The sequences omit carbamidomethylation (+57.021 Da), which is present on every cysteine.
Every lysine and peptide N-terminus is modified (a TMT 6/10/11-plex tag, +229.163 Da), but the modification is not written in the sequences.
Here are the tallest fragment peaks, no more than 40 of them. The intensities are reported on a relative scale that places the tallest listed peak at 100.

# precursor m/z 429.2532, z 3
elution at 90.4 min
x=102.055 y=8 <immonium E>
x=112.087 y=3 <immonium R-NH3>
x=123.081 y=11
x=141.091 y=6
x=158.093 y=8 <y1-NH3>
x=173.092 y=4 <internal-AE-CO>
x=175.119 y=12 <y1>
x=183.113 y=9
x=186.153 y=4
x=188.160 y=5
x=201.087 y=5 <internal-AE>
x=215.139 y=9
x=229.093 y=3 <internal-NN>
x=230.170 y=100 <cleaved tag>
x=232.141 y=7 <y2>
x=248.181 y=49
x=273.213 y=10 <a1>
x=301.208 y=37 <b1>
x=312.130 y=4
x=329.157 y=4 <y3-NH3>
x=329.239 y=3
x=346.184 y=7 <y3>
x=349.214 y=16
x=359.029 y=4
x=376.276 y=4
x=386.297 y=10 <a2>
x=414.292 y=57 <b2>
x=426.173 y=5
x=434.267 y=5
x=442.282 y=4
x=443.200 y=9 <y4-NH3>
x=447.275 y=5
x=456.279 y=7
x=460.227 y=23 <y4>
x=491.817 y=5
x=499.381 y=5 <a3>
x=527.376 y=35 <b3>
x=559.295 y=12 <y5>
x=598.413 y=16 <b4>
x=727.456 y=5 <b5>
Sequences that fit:
1. ALLAEVNNGR [99%]
Modified residues: only the fixed ones
Calculated mass: 1284.7353 Da
Cleavages seen: 9 of 9
Observed mass: 1284.738 Da
Stretches of unproven order: none

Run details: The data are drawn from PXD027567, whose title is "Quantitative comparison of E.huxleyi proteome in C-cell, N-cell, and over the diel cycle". The analysed material came from Emiliania huxleyi. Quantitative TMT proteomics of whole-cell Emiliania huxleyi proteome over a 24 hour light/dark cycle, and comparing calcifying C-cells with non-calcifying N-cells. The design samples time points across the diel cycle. The enzyme used for digestion was trypsin. Fragmentation by HCD; spectra measured on Q Exactive HF.